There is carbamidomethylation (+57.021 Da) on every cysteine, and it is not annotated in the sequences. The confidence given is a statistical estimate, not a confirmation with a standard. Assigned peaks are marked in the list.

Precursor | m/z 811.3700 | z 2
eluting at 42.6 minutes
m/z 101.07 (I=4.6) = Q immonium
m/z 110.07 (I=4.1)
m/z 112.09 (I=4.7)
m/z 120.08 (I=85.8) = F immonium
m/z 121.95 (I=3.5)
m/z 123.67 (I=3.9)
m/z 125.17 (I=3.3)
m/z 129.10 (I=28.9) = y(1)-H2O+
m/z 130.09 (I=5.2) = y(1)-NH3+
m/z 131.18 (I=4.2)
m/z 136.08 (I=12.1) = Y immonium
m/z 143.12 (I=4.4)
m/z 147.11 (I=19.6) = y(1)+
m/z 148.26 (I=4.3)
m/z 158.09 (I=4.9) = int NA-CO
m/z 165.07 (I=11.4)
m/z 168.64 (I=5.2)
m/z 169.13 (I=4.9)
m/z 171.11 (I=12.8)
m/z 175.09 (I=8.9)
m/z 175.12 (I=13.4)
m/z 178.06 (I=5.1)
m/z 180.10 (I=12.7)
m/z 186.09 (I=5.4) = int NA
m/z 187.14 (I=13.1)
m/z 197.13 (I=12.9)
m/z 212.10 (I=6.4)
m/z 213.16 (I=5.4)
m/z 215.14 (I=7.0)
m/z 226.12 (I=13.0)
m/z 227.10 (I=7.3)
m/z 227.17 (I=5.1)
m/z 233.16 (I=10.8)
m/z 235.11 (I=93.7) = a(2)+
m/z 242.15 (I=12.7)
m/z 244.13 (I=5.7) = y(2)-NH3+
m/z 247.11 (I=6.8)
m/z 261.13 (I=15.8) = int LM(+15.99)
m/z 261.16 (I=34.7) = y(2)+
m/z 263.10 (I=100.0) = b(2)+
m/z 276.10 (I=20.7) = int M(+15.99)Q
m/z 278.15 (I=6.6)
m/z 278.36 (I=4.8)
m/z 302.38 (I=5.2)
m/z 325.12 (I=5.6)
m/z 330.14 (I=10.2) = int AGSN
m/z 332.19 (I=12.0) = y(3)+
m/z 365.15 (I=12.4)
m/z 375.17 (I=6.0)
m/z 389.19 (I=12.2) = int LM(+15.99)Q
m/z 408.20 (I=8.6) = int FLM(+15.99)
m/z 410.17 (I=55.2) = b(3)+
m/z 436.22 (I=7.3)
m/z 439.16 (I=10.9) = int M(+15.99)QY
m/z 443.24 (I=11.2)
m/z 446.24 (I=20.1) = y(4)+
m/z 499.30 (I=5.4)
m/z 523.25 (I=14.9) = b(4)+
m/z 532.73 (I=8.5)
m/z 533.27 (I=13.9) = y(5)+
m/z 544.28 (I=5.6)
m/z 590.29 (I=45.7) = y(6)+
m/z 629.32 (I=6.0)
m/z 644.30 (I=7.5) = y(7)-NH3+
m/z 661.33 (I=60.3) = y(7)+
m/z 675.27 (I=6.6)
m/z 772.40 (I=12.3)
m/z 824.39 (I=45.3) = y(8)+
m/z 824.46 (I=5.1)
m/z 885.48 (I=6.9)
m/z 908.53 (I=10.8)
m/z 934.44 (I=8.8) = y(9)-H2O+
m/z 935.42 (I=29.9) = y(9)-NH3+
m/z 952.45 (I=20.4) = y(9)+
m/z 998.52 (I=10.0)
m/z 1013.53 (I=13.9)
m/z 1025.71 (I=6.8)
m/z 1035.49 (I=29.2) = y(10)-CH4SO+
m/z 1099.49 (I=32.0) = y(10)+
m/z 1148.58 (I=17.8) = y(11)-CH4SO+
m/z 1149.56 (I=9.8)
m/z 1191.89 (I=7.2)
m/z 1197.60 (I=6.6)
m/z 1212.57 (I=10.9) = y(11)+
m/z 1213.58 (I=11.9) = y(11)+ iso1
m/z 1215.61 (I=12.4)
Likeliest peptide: DFFLM(+15.99)QYAGSNANK - secure, 99%
Molecular formula: C72H104N18O23S | Intensity explained: 70% | Backbone bonds with an ion: 12 of 13 | Residues the ladder does not order: D1-F2

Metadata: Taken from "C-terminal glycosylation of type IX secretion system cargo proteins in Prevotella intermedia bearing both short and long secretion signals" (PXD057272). The sample is from Prevotella intermedia ATCC 25611 = DSM 20706. Recorded for this sample: strain: ATCC 25611; medium: brain-heart infusion and tryptic soy broth with hemin, vitamin K and cysteine; time: 24 h growth. The proteins had been digested by trypsin. The peptides were measured on Orbitrap Fusion Lumos.